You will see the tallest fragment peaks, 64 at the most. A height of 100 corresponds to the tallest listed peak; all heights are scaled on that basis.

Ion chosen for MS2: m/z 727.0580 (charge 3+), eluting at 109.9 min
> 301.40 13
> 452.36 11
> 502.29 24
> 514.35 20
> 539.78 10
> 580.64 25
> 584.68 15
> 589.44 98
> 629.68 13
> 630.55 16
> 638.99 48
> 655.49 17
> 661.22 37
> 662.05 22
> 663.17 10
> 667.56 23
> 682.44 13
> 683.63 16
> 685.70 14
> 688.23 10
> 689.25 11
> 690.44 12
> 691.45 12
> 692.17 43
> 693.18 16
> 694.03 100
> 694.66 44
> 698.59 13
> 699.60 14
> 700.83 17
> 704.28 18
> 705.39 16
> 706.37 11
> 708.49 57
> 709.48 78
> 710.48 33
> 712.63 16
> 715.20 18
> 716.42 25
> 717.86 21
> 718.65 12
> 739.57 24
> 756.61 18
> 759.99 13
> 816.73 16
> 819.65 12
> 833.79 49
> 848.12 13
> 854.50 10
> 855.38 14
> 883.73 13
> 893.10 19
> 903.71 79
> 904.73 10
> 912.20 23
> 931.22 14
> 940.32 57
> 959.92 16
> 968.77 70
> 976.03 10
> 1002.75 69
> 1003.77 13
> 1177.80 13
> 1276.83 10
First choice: VVNNSPQPQNVVFD(+57.02)VQIPK
Probability: 35%
Fragment matches:
> 301.40 13 "none"
> 452.36 11 "y7 2+"
> 502.29 24 "none"
> 514.35 20 "b5"
> 539.78 10 "b10 2+"
> 580.64 25 "b11-H2O 2+"
> 584.68 15 "y5"
> 589.44 98 "b11 2+"
> 629.68 13 "none"
> 630.55 16 "none"
> 638.99 48 "b12 2+"
> 655.49 17 "none"
> 661.22 37 "none"
> 662.05 22 "none"
> 663.17 10 "none"
> 667.56 23 "none"
> 682.44 13 "none"
> 683.63 16 "none"
> 685.70 14 "none"
> 688.23 10 "none"
> 689.25 11 "none"
> 690.44 12 "none"
> 691.45 12 "none"
> 692.17 43 "none"
> 693.18 16 "none"
> 694.03 100 "none"
> 694.66 44 "none"
> 698.59 13 "none"
> 699.60 14 "none"
> 700.83 17 "none"
> 704.28 18 "none"
> 705.39 16 "none"
> 706.37 11 "none"
> 708.49 57 "none"
> 709.48 78 "none"
> 710.48 33 "none"
> 712.63 16 "none"
> 715.20 18 "none"
> 716.42 25 "none"
> 717.86 21 "none"
> 718.65 12 "none"
> 739.57 24 "b7"
> 756.61 18 "y6"
> 759.99 13 "none"
> 816.73 16 "none"
> 819.65 12 "none"
> 833.79 49 "y14 2+"
> 848.12 13 "b15 2+"
> 854.50 10 "none"
> 855.38 14 "none"
> 883.73 13 "none"
> 893.10 19 "none"
> 903.71 79 "y7"
> 904.73 10 "y7 isotope"
> 912.20 23 "b16 2+"
> 931.22 14 "none"
> 940.32 57 "none"
> 959.92 16 "none"
> 968.77 70 "b17 2+"
> 976.03 10 "none"
> 1002.75 69 "y8"
> 1003.77 13 "y8 isotope"
> 1177.80 13 "b11"
> 1276.83 10 "b12"

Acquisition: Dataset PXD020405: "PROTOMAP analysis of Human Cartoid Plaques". Material from Homo sapiens was analysed. The sample: material: carotid atherosclerotic plaque tissue; clinical group: carotid atherosclerosis; method: SDS-PAGE in-gel tryptic digest, label-free LC-MS/MS; fraction: gel band 1. enzyme=trypsin. Fragmentation type: CID. Fragment tolerance: 0.5 m/z.